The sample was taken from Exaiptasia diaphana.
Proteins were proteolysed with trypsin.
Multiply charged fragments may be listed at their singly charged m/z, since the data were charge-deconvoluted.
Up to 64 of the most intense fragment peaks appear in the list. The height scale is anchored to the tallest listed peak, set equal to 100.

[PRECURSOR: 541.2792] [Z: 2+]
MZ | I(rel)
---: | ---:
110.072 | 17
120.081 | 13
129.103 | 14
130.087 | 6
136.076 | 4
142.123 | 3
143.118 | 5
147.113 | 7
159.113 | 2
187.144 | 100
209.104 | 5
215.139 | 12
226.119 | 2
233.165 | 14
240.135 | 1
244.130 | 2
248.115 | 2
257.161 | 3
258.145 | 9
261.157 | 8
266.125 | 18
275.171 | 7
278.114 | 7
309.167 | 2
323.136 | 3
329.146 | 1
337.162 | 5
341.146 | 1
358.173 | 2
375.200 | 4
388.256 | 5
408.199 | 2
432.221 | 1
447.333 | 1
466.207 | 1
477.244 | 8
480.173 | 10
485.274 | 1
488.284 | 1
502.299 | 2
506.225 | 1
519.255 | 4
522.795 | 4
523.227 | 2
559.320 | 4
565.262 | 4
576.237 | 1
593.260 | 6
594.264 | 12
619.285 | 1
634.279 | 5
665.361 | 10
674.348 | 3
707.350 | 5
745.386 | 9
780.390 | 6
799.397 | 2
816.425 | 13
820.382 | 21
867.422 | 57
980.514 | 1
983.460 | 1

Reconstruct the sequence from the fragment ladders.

The precursor, m/z 541.2792 with charge state 2+, has neutral mass 1080.544 Da.

y series read C-terminus first; origin at water plus a proton (19.018):
y1 147.113: +128.095 = K
y2 261.157: +114.044 = N
y3 375.200: +114.043 = N
y4 488.284: +113.084 = L/I
y5 559.320: +71.036 = A
y6 674.348: +115.028 = D
y7 745.386: +71.038 = A
y8 816.425: +71.039 = A
Intact peptide (MH+) less the final y ion: 265.13 = possibly H + Q (order not shown)

b-ion series, N-terminus onward, starting at 1.007 (a proton):
b(n) 266.125: +265.118 = possibly H + Q (order not shown)
b(n) 337.162: +71.037 = A
b(n) 408.199: +71.037 = A
b(n) 523.227: +115.028 = D
b(n) 594.264: +71.037 = A
b(n) 707.350: +113.086 = L/I
The last b ion falls 356.19 short of MH+ minus water, which corresponds to an open gap

Partial sequence: <gap 265.118>AADALNNK. L is written for L/I.

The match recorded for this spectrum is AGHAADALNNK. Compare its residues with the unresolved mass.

The gap of 265.118 is AGH, calculated 265.117.
The whole peptide comes to 1080.531 Da, against 1080.544 measured.

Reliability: 90%
Matched peaks: y1 at 147.113, y2 at 261.157, y3 at 375.200, y4 at 488.284, y5 at 559.320, y6 at 674.348, y7 at 745.386, y8 at 816.425, y9++ at 477.244, b3 at 266.125, b4 at 337.162, b5 at 408.199, b6 at 523.227, b7 at 594.264, b8 at 707.350, y1-H2O at 129.103, y1-NH3 at 130.087, y2-NH3 at 244.130, y3-NH3 at 358.173, y8-NH3 at 799.397, b3-H2O at 248.115, a4 at 309.167, AADA internal at 329.146, imm(H) at 110.072